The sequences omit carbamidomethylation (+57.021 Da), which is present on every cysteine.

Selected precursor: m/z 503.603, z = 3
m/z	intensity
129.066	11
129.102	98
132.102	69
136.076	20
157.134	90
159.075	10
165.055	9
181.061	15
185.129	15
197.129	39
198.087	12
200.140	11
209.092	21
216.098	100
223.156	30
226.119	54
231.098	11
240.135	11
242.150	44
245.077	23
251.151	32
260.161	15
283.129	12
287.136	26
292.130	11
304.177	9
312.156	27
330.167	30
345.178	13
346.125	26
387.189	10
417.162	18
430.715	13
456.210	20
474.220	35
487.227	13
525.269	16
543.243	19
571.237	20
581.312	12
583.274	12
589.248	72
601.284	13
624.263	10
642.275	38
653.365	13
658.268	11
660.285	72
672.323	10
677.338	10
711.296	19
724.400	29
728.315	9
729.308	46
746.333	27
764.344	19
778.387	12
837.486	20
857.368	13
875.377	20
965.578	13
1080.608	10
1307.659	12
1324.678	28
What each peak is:
a2	157.134
y6	724.400
y11	1324.678
immonium Y	136.076
y7	837.486
y4	525.269
b2	185.129
y8	965.578
y5	653.365
y11-NH3	1307.659
y2-H2O	292.130
y9	1080.608
b6	672.323
Candidate: AIDEDKIAKKSQY, 0.99
PTMs: none; Formula: C66H109N17O23; Calculated mass: 1507.7882 Da; Matched intensity: 18%; Backbone bonds with an ion: 7 of 12; Source protein: Nucleoside hydrolase (Y43F8C.13, Q9XWN7); Residues: 261-273; Observed mass: 1507.787 Da; Peptide ends: one end was not made by the enzyme; Residues the ladder does not order: A1-I2, D3-E4, K10-Y13

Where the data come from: The sample under study is from Caenorhabditis elegans. Sample conditions: strain: syp-4::ha(ie29); gfp::cosa-1(meIs8); genotype: HA-tagged SYP-4, GFP-tagged COSA-1; material: meiotic nuclei from germline; time: young adult (48 hours after L1); medium: peptone-enriched nematode growth medium with E. coli OP50; treatment: bait: anti-HA antibody (SYP-4::HA); extract: anti-HA immunoprecipitation, in-gel digestion. Digest: chymotrypsin.